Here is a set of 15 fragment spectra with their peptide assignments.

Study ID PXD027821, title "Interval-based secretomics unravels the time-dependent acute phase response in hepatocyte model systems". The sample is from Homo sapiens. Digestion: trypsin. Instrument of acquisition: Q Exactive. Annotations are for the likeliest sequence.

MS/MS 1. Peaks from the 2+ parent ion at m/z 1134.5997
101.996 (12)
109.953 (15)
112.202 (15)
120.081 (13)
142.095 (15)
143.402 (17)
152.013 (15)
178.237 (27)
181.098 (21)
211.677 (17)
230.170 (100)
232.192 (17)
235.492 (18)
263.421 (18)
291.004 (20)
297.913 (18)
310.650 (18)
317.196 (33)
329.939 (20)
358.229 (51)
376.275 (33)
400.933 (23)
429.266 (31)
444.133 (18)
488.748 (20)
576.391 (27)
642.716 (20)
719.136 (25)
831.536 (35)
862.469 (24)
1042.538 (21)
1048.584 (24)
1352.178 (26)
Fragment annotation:
ion	m/z
y1 +K(+229.16)	376.275
y3 +LS	576.391
y7	1048.584
b1 +(+229.16)-Q	358.229
b2 +A	429.266
b6	862.469
immonium F	120.081
cleaved tag	230.170
Interpretation: (+229.16)-QAQASFWTAEEVDLSK(+229.16) [high, 90%]
Modifications: a TMT 6/10/11-plex tag on the N-terminus and a TMT 6/10/11-plex tag on K16; Bond coverage: 6 of 15

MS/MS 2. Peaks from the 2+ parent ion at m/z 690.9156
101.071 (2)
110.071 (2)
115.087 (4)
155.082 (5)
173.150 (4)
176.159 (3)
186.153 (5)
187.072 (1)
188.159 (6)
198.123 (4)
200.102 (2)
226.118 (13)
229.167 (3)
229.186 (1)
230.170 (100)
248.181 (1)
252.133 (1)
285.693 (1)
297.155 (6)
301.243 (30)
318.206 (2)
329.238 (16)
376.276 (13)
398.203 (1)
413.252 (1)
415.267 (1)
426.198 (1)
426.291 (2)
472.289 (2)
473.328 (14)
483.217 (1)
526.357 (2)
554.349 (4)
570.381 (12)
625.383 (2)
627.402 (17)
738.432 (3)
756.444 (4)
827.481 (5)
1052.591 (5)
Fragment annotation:
ion	m/z
y1 +K(+229.16)	376.276
y2 +P	473.328
y3 +P	570.381
y4 +G	627.402
y5 +E	756.444
y6 +A	827.481
y8 +PQ	1052.591
b1 +(+229.16)-V	329.238
b2 +P	426.291
b3 +Q	554.349
b4 +A	625.383
y5-H2O	738.432
a1	301.243
a3	526.357
GP internal	155.082
EG internal	187.072
PQ-CO internal	198.123
QA internal	200.102
PQ internal	226.118
GPP internal	252.133
PQA internal	297.155
PQAE internal	426.198
PQAEG internal	483.217
immonium Q	101.071
cleaved tag	230.170
Interpretation: (+229.16)-VPQAEGPPK(+229.16) [very high, 99%]
Modifications: a TMT 6/10/11-plex tag on the N-terminus and a TMT 6/10/11-plex tag on K9; Bond coverage: 8 of 8

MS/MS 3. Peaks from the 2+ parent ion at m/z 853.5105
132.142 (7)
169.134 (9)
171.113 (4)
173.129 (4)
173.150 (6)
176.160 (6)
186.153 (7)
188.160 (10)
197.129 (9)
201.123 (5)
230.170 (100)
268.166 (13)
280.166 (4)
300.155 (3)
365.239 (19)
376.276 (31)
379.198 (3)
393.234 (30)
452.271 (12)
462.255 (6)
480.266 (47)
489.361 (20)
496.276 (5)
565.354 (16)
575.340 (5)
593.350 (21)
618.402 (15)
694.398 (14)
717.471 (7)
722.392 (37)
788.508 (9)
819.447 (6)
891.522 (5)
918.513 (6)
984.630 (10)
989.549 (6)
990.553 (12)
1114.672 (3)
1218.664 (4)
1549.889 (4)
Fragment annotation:
ion	m/z
y1 +K(+229.16)	376.276
y2 +L	489.361
y3 +E	618.402
y4 +V	717.471
y5 +A	788.508
y7 +PV	984.630
b1 +(+229.16)-Y	393.234
b2 +S	480.266
b3 +L	593.350
b4 +E	722.392
b5 +P	819.447
b6 +V	918.513
b7 +A	989.549
b2-H2O	462.255
b3-H2O	575.340
a1	365.239
a2	452.271
a3	565.354
a4	694.398
PV-CO internal	169.134
VA internal	171.113
SL-CO internal	173.129
PV internal	197.129
SL internal	201.123
PVA internal	268.166
AVE internal	300.155
PVAVE internal	496.276
cleaved tag	230.170
Interpretation: (+229.16)-YSLEPVAVELK(+229.16) [very high, 99%]
Modifications: a TMT 6/10/11-plex tag on the N-terminus and a TMT 6/10/11-plex tag on K11; Bond coverage: 10 of 10

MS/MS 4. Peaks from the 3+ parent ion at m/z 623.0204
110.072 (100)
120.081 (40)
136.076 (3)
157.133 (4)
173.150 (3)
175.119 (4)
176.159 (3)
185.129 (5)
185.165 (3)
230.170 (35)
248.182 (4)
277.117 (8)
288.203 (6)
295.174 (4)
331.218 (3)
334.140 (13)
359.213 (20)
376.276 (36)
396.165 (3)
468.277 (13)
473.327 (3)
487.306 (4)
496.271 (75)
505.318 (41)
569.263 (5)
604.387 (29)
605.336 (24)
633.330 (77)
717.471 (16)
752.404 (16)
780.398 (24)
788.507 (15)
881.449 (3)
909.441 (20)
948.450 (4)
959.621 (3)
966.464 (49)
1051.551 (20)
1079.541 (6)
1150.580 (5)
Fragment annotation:
ion	m/z
y1 +K(+229.16)	376.276
y2 +E	505.318
y3 +V	604.387
y4 +L	717.471
y5 +A	788.507
b1 +(+229.16)-E	359.213
b2 +H	496.271
b3 +H	633.330
b4 +F	780.398
b5 +E	909.441
b6 +G	966.464
b7 +I	1079.541
b8 +A	1150.580
y2-H2O	487.306
b6-H2O	948.450
a1	331.218
a2	468.277
a3	605.336
a4	752.404
a5	881.449
a7	1051.551
IA-CO internal	157.133
IA internal	185.129
FE internal	277.117
FEG internal	334.140
immonium H	110.072
immonium F	120.081
cleaved tag	230.170
Interpretation: (+229.16)-EHHFEGIALVEK(+229.16) [very high, 99%]
Modifications: a TMT 6/10/11-plex tag on the N-terminus and a TMT 6/10/11-plex tag on K12; Bond coverage: 11 of 11

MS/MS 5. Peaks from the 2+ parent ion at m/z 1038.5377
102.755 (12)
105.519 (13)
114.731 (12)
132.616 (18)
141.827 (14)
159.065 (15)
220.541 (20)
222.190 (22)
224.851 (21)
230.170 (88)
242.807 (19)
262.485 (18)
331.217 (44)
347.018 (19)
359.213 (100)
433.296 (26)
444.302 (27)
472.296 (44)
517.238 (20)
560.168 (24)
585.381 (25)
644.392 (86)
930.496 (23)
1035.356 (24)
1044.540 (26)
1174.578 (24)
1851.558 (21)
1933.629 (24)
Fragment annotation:
ion	m/z
y2 +GK(+229.16)	433.296
y4 +PN	644.392
b1 +(+229.16)-E	359.213
b2 +I	472.296
b3 +L	585.381
b6 +SEE	930.496
b7 +N	1044.540
a1	331.217
a2	444.302
cleaved tag	230.170
Interpretation: (+229.16)-EILSEENEMQPNGK(+229.16) [very high, 99%]
Modifications: a TMT 6/10/11-plex tag on the N-terminus and a TMT 6/10/11-plex tag on K14; Bond coverage: 7 of 13

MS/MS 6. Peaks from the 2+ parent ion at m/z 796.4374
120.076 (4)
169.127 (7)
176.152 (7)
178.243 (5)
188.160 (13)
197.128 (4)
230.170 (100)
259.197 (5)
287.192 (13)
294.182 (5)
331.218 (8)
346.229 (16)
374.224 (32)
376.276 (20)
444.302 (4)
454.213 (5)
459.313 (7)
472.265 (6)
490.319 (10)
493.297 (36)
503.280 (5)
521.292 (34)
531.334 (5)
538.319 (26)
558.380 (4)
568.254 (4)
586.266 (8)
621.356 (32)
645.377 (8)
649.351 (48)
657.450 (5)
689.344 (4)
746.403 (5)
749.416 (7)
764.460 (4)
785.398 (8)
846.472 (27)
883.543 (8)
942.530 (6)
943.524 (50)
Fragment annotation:
ion	m/z
y1 +K(+229.16)	376.276
y2 +N	490.319
y4 +VC(+57.02)	749.416
y5 +P	846.472
y6 +P	943.524
y6^2	472.265
b1 +(+229.16)-G	287.192
b2 +S	374.224
b3 +F	521.292
b4 +Q	649.351
b5 +P	746.403
b7 +PV	942.530
b3-H2O	503.280
a1	259.197
a2	346.229
a3	493.297
a4	621.356
PV internal	197.128
PPV internal	294.182
PPVC(+57.02) internal	454.213
PPVC(+57.02)N internal	568.254
cleaved tag	230.170
Interpretation: (+229.16)-GSFQPPVC(+57.02)NK(+229.16) [very high, 99%]
Modifications: a TMT 6/10/11-plex tag on the N-terminus, carbamidomethylation on C8 and a TMT 6/10/11-plex tag on K10; Bond coverage: 9 of 9

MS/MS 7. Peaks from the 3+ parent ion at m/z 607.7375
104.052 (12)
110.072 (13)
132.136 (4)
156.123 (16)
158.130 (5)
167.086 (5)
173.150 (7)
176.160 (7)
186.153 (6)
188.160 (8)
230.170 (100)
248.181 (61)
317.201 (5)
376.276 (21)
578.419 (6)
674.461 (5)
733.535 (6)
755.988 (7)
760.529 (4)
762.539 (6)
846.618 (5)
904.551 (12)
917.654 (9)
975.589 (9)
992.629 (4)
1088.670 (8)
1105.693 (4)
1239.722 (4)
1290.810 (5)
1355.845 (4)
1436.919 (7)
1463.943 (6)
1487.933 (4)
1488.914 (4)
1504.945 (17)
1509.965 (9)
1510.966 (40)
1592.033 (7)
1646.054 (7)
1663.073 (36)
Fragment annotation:
ion	m/z
y1 +K(+229.16)	376.276
y2 +K(+229.16)	733.535
y3 +L	846.618
y4 +A	917.654
b1 +(+229.16)-S	317.201
b2 +K(+229.16)	674.461
b4 +TE	904.551
b5 +A	975.589
b6 +L	1088.670
cleaved tag	230.170
Interpretation: (+229.16)-SK(+229.16)TEALK(+229.16)K(+229.16) [very high, 99%]
Modifications: a TMT 6/10/11-plex tag on the N-terminus, a TMT 6/10/11-plex tag on K2, a TMT 6/10/11-plex tag on K7 and a TMT 6/10/11-plex tag on K8; Bond coverage: 6 of 7

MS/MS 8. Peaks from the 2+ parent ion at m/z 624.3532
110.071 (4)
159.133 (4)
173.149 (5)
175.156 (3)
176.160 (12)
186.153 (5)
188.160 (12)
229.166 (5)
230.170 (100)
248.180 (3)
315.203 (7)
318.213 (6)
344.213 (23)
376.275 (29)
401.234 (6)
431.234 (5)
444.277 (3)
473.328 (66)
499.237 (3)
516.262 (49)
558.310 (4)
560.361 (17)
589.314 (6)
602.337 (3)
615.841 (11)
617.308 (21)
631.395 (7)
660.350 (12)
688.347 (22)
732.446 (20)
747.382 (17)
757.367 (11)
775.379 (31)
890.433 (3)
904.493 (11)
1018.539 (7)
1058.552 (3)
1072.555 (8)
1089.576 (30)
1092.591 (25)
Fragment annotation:
ion	m/z
y1 +K(+229.16)	376.275
y2 +P	473.328
y3 +S	560.361
y4 +A	631.395
y5 +T	732.446
y7 +GD	904.493
b1 +(+229.16)-N	344.213
b2 +G	401.234
b3 +D	516.262
b4 +T	617.308
b5 +A	688.347
b6 +S	775.379
b3-NH3	499.237
b6-H2O	757.367
a4	589.314
a5	660.350
a6	747.382
p-NH3^2	615.841
cleaved tag	230.170
Interpretation: (+229.16)-NGDTASPK(+229.16) [very high, 99%]
Modifications: a TMT 6/10/11-plex tag on the N-terminus and a TMT 6/10/11-plex tag on K8; Bond coverage: 7 of 7

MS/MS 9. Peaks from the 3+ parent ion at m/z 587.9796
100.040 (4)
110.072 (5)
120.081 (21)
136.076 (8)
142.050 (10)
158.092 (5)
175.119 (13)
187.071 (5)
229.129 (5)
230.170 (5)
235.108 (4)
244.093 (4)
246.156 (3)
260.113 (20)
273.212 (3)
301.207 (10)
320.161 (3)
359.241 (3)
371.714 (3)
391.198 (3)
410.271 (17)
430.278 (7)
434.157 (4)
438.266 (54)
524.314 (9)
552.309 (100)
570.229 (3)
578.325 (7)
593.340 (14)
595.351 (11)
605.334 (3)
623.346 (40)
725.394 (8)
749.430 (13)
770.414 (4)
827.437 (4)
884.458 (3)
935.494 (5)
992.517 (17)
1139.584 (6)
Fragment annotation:
ion	m/z
y1 +R	175.119
y2 +A	246.156
y3 +I	359.241
y4 +A	430.278
y5 +Y	593.340
y7 +GV	749.430
y9 +GE	935.494
y10 +G	992.517
y11 +F	1139.584
b1 +(+229.16)-A	301.207
b2 +H	438.266
b3 +N	552.309
b4 +A	623.346
b5 +F	770.414
b6 +G	827.437
b7 +G	884.458
y1-NH3	158.092
y2-NH3	229.129
b4-H2O	605.334
a1	273.212
a2	410.271
a3	524.314
a4	595.351
GE internal	187.071
YA internal	235.108
GGE internal	244.093
GVY internal	320.161
GVYA internal	391.198
immonium H	110.072
immonium F	120.081
immonium Y	136.076
cleaved tag	230.170
Interpretation: (+229.16)-AHNAFGGEGVYAIAR [very high, 99%]
Modifications: a TMT 6/10/11-plex tag on the N-terminus; Bond coverage: 13 of 14

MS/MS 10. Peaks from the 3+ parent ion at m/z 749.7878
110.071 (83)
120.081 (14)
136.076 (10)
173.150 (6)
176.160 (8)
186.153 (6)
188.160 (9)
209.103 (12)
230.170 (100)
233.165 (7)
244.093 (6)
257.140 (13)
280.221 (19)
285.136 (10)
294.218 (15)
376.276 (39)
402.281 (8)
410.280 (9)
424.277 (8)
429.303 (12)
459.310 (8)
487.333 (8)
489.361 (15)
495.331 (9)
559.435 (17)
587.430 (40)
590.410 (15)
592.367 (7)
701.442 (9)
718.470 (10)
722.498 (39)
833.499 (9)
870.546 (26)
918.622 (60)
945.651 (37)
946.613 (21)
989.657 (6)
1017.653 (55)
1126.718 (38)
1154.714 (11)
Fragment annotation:
ion	m/z
y1 +K(+229.16)	376.276
y2 +L	489.361
y3 +T	590.410
y4 +Q	718.470
y5 +D	833.499
b1 +(+229.16)-K(+229.16)	587.430
b1^2	294.218
b3^2 +YP	424.277
b4 +V	946.613
b5 +A	1017.653
b6 +H	1154.714
y4-NH3	701.442
a1	559.435
a2	722.498
a4	918.622
a5	989.657
a6	1126.718
AH internal	209.103
DQ internal	244.093
HF-CO internal	257.140
HF internal	285.136
immonium H	110.071
immonium F	120.081
immonium Y	136.076
cleaved tag	230.170
Interpretation: (+229.16)-K(+229.16)YPVAHFIDQTLK(+229.16) [very high, 99%]
Modifications: a TMT 6/10/11-plex tag on the N-terminus, a TMT 6/10/11-plex tag on K1 and a TMT 6/10/11-plex tag on K13; Bond coverage: 10 of 12

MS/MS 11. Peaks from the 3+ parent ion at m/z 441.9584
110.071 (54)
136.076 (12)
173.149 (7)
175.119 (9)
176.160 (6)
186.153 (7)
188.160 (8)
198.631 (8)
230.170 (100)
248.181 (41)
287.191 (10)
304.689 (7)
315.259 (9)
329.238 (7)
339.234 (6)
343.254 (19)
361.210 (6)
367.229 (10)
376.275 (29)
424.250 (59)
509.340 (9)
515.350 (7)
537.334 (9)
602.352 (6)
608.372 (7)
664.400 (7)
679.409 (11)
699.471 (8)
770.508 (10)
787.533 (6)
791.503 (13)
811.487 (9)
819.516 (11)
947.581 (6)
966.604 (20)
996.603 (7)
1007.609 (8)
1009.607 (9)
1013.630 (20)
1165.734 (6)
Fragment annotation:
ion	m/z
y1 +K(+229.16)	376.275
y5	787.533
b1 +(+229.16)-G	287.191
b2 +H	424.250
b3 +I	537.334
b4 +A	608.372
b4^2	304.689
b5 +A	679.409
y2-NH3	515.350
y4-NH3	699.471
y5-NH3	770.508
a3	509.340
immonium H	110.071
cleaved tag	230.170
Interpretation: (+229.16)-GHIAALRK(+229.16) [very high, 99%]
Modifications: a TMT 6/10/11-plex tag on the N-terminus and a TMT 6/10/11-plex tag on K8; Bond coverage: 6 of 7

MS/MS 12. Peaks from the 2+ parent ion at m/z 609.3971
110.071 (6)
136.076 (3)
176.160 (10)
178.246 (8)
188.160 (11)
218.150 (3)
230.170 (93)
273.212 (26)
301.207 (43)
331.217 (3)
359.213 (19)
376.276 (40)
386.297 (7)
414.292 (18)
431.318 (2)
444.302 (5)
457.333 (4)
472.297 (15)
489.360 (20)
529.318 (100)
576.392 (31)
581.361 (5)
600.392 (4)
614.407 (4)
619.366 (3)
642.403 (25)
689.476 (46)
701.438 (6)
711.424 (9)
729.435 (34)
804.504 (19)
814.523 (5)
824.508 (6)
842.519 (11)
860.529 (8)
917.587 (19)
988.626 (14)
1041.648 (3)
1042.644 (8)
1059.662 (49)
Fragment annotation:
ion	m/z
y1 +K(+229.16)	376.276
y2 +L	489.360
y3 +S	576.392
y4 +L	689.476
y5 +D	804.504
y6 +L	917.587
b1 +(+229.16)-A	301.207
b2 +L	414.292
b3 +D	529.318
b4 +L	642.403
b5 +S	729.435
b6 +L	842.519
b5-H2O	711.424
b6-H2O	824.508
a1	273.212
a2	386.297
a4	614.407
a5	701.438
a6	814.523
p-H2O^2	600.392
cleaved tag	230.170
Interpretation: (+229.16)-ALDLSLK(+229.16) [very high, 98%]
Modifications: a TMT 6/10/11-plex tag on the N-terminus and a TMT 6/10/11-plex tag on K7; Bond coverage: 6 of 6

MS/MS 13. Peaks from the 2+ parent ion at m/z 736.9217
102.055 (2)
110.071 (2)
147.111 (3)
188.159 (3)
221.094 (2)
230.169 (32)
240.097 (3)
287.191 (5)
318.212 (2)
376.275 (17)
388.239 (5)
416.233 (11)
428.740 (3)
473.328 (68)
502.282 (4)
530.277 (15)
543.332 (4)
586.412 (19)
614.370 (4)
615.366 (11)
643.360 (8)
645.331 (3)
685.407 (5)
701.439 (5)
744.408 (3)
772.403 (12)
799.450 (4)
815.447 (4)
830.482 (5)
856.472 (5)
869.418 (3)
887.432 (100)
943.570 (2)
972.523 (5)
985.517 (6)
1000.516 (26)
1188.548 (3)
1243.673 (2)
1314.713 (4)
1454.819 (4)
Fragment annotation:
ion	m/z
y1 +K(+229.16)	376.275
y2 +P	473.328
y3 +I	586.412
y4 +D	701.439
y5 +E	830.482
y6 +I	943.570
b1 +(+229.16)-G	287.191
b2 +E	416.233
b3 +N	530.277
b4 +I	643.360
b5 +E	772.403
b6 +D	887.432
b7 +I	1000.516
b6-H2O	869.418
a2	388.239
a3	502.282
a4	615.366
a5	744.408
a7	972.523
immonium E	102.055
cleaved tag	230.169
Interpretation: (+229.16)-GENIEDIPK(+229.16) [very high, 99%]
Modifications: a TMT 6/10/11-plex tag on the N-terminus and a TMT 6/10/11-plex tag on K9; Bond coverage: 8 of 8

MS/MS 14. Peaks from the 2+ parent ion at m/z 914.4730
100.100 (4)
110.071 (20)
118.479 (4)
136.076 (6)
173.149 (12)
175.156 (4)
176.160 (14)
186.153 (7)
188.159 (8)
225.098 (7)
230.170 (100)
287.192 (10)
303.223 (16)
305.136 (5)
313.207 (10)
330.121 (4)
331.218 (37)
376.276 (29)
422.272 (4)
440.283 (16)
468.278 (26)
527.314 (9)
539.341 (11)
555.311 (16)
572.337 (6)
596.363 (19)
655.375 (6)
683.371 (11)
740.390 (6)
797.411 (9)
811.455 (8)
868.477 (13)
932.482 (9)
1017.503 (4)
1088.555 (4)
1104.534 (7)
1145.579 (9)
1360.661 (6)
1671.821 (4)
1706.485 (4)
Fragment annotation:
ion	m/z
y1 +K(+229.16)	376.276
y2 +Y	539.341
y3 +G	596.363
y5 +SQ	811.455
y6 +G	868.477
y8 +GY	1088.555
y9 +G	1145.579
y11 +SQ	1360.661
b1 +(+229.16)-T	331.218
b2 +H	468.278
b3 +S	555.311
b4 +Q	683.371
b5 +G	740.390
b6 +G	797.411
b8 +YG	1017.503
b9 +S	1104.534
a1	303.223
a2	440.283
a3	527.314
a4	655.375
HS internal	225.098
immonium H	110.071
immonium Y	136.076
cleaved tag	230.170
Interpretation: (+229.16)-THSQGGYGSQGYK(+229.16) [very high, 99%]
Modifications: a TMT 6/10/11-plex tag on the N-terminus and a TMT 6/10/11-plex tag on K13; Bond coverage: 12 of 12

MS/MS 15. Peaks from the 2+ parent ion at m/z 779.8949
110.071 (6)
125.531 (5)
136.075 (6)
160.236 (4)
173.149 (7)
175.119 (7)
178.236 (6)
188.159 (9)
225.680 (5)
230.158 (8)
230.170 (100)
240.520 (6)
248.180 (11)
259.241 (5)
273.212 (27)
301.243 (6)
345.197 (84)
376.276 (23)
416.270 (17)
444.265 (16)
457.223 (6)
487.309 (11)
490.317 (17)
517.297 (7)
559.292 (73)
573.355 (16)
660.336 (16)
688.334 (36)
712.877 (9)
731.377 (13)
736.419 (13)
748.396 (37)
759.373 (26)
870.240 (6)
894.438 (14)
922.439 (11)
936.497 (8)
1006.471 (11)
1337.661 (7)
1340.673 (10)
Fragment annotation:
ion	m/z
y1 +K(+229.16)	376.276
y2 +N	490.317
b1 +(+229.16)-D	345.197
b2 +V	444.265
b3 +D	559.292
b4 +E	688.334
b5 +A	759.373
b6 +Y	922.439
y3-CH4SO	573.355
y4-CH4SO	736.419
y6-CH4SO	936.497
a2	416.270
a4	660.336
a5	731.377
a6	894.438
immonium Y	136.075
cleaved tag	230.170
Interpretation: (+229.16)-DVDEAYM(+15.99)NK(+229.16) [very high, 99%]
Modifications: a TMT 6/10/11-plex tag on the N-terminus, oxidation on M7 and a TMT 6/10/11-plex tag on K9; Bond coverage: 8 of 8